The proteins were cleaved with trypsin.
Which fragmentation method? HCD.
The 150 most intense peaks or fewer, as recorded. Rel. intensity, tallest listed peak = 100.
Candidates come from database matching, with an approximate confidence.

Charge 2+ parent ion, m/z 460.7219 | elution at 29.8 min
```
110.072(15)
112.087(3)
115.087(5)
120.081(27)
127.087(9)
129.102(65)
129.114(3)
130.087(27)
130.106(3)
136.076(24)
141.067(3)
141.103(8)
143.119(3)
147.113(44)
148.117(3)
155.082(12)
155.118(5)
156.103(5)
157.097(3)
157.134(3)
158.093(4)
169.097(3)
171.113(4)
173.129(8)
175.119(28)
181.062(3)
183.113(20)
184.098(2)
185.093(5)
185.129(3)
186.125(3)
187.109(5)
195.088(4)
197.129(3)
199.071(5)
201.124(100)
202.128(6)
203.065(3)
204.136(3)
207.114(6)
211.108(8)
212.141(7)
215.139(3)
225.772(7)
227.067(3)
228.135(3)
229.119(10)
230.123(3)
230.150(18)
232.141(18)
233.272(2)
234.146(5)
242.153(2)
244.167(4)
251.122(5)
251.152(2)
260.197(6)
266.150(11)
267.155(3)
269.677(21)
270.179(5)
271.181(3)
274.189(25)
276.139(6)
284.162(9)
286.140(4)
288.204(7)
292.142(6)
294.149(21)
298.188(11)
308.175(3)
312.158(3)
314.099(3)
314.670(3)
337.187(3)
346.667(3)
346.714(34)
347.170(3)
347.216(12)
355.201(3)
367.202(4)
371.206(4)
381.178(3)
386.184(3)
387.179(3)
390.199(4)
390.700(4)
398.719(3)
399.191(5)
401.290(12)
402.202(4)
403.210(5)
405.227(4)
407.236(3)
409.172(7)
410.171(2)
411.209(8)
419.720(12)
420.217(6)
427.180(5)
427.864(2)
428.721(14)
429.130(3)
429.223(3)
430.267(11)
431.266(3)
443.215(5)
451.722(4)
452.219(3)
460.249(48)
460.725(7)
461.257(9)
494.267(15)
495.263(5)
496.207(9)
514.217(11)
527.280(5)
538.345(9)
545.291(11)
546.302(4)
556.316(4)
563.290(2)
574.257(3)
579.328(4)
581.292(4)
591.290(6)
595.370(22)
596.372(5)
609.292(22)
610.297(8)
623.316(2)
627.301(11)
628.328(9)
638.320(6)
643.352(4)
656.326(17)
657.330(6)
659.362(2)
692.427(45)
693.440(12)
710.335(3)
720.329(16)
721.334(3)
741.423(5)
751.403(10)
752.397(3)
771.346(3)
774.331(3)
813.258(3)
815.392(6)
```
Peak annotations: 147.113 [y1], 294.149 [y2], 407.236 [y3], 494.267 [y4], 581.292 [y5], 227.067 [b2], 427.180 [b4], 514.217 [b5], 627.301 [b6], 774.331 [b7], 129.102 [y1-H2O], 130.087 [y1-NH3], 230.150 [y2-CH4SO], 276.139 [y2-H2O], 430.267 [y4-CH4SO], 563.290 [y5-H2O], 409.172 [b4-H2O], 496.207 [b5-H2O], 609.292 [b6-H2O], 710.335 [b7-CH4SO], 199.071 [a2], 312.158 [a3], 399.191 [a4], 451.722 [p-H2O++], 460.725 [p++], 130.106 [y1-H2O iso1], 148.117 [y1 iso1], 431.266 [y4-CH4SO iso1], 610.297 [b6-H2O iso1]
Best candidate: (pyro)-QDISSIM(ox)K
Est. probability: 99%
Elemental formula: C38H65N9O15S; Precursor error: -3.1 ppm; Explained intensity: 25%; Cleavages seen: 6 of 7; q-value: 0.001; Neutral mass: 919.429 Da; Residues whose order the peaks leave open: Q1-D2